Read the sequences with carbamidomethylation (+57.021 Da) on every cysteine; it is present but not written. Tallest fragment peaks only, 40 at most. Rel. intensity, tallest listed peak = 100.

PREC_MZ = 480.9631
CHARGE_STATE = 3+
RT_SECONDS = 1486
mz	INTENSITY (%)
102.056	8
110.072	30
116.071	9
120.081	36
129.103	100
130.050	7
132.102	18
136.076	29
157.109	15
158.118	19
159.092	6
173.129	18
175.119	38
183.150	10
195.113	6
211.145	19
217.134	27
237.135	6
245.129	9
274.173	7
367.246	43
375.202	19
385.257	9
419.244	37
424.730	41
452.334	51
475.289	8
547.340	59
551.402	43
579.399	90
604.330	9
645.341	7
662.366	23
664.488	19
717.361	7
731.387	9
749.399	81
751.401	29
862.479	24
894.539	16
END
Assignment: RPIIVISDKMLR (confidence 99%)
Modifications: none
Chemical formula: C64H117N19O16S
Cleavages seen: 7 of 11
Measured neutral mass: 1439.867 Da
Matched peaks: 175.119 y(1), 419.244 y(3), 547.340 y(4), 274.173 y(4)²⁺, 662.366 y(5), 749.399 y(6), 375.202 y(6)²⁺, 862.479 y(7), 367.246 b(3), 579.399 b(5), 894.539 b(8), 157.109 y(1)-H2O, 645.341 y(5)-NH3, 731.387 y(6)-H2O, 237.135 b(2)-NH3, 551.402 a(5), 475.289 prec-NH3³⁺, 183.150 int PI-CO, 211.145 int PI

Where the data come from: The sample material stems from Homo sapiens. Sample conditions: strain: EBV-transformed B-lymphoblastoid cell line; material: cells; medium: RPMI with 10% fetal calf serum; extract: HLA-DQ bound peptides, anti-DQ affinity purification and acid elution; method: nano-LC C18, Q Exactive data-dependent acquisition, positive mode. The fragmentation method was HCD.